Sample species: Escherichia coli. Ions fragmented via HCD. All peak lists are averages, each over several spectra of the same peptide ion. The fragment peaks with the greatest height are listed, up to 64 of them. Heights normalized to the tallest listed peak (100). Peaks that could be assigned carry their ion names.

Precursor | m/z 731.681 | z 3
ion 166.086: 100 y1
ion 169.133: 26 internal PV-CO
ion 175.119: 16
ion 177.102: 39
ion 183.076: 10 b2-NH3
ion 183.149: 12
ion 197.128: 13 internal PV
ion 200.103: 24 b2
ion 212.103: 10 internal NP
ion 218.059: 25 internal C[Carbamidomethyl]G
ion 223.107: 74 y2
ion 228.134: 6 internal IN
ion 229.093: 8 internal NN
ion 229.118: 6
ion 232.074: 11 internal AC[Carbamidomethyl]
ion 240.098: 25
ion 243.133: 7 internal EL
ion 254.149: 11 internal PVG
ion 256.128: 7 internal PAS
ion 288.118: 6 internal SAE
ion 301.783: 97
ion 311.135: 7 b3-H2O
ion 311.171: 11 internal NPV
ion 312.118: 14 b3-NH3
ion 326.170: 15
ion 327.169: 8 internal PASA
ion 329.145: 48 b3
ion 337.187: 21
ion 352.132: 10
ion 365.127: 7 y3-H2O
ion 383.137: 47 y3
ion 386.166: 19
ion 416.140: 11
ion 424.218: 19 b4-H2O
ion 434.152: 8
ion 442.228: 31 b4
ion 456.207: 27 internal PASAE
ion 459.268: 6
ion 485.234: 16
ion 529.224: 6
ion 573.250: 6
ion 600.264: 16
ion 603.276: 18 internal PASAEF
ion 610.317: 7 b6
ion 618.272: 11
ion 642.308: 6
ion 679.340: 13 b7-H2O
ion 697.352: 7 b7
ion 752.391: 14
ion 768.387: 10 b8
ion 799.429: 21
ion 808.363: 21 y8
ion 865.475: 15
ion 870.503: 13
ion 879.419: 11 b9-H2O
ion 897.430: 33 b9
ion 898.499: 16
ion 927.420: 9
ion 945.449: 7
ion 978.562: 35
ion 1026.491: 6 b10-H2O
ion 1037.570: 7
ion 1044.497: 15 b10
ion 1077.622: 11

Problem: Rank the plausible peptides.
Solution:
1) QAELPASAEFINNPVGTAC[Carbamidomethyl]GF: very strong